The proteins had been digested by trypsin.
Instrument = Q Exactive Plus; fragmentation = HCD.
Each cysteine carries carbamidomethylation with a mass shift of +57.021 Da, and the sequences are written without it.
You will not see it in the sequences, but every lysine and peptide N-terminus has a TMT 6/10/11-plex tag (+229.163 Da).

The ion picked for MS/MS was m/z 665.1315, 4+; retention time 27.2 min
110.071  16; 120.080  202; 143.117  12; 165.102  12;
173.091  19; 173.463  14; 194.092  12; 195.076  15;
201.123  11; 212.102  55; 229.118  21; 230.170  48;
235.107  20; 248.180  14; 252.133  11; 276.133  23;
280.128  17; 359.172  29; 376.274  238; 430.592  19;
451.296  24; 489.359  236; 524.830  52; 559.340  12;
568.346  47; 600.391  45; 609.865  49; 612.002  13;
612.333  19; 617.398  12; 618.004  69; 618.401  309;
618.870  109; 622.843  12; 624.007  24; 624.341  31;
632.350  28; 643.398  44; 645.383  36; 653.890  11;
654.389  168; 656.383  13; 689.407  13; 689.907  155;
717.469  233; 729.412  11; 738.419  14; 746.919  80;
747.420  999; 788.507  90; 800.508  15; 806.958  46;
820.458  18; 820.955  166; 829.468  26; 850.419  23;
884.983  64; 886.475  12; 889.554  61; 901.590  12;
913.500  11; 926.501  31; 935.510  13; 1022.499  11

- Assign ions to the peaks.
    376.274 y1 +K
  489.359 y2 +I
  618.401 y3 +E
  717.469 y4 +V
  788.507 y5 +A
  889.554 y6 +T
  901.590 b4
  451.296 b4(2+)
  524.830 b5(2+) +F
  568.346 b6(2+) +S
  618.870 b7(2+) +T
  654.389 b8(2+) +A
  689.907 b9(2+) +A
  747.420 b10(2+) +D
  820.955 b11(2+) +F
  884.983 b12(2+) +Q
  935.510 b13(2+) +T
  600.391 y3-H2O
  559.340 b6-H2O(2+)
  609.865 b7-H2O(2+)
  645.383 b8-H2O(2+)
  738.419 b10-H2O(2+)
  926.501 b13-H2O(2+)
  173.091 int(TA)
  201.123 int(VE-CO)
  229.118 int(VE)
  235.107 int(FS)
  276.133 int(FQ)
  120.080 Imm-F
  230.170 intact tag

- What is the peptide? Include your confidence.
    KSQVFSTAADFQTAVEIK [confident]

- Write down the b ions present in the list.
  b4, b5, b6, b7, b8, b9, b10, b11, b12 and b13.

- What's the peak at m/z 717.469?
  You are looking at y4 at m/z 717.469, which corresponds to the last 4 residues (VEIK), charge 1+.

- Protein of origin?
  Iron-sulfur cluster biogenesis chaperone, mitochondrial (CTHT_0033740, G0S5V3, Chaetomium thermophilum), residues 456 to 473.